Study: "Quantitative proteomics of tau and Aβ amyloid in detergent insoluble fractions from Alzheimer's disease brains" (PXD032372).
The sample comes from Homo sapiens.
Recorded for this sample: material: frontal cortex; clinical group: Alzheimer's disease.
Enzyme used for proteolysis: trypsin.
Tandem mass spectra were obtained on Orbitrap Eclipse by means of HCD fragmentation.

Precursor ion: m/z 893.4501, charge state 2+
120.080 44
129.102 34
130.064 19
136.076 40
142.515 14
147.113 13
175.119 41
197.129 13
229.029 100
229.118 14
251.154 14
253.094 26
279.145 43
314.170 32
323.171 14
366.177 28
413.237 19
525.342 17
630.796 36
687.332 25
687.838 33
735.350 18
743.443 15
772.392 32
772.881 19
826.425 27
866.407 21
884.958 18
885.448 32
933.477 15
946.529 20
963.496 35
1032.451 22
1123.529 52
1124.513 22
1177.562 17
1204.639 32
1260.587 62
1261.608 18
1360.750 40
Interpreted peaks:
y1 175.119
b3 314.170
b4 413.237
y10^2+ 630.796
y11^2+ 687.332
y11^2+ 13C 687.838
y13^2+ 772.392
y7 826.425
y8 963.496
y9 1123.529
y10 1260.587
Assignment: LEAVLHC(+57.02)HQMGVVHR (prob. 99%)
Mods: carbamidomethylation on C7 | Calculated mass: 1784.8927 Da | Share of listed intensity explained: 35% | Bond coverage: 8 of 14 | Observed mass: 1784.886 Da | Cleavage: one end was not made by the enzyme | Order taken from the database: L1-E2, Q9-H14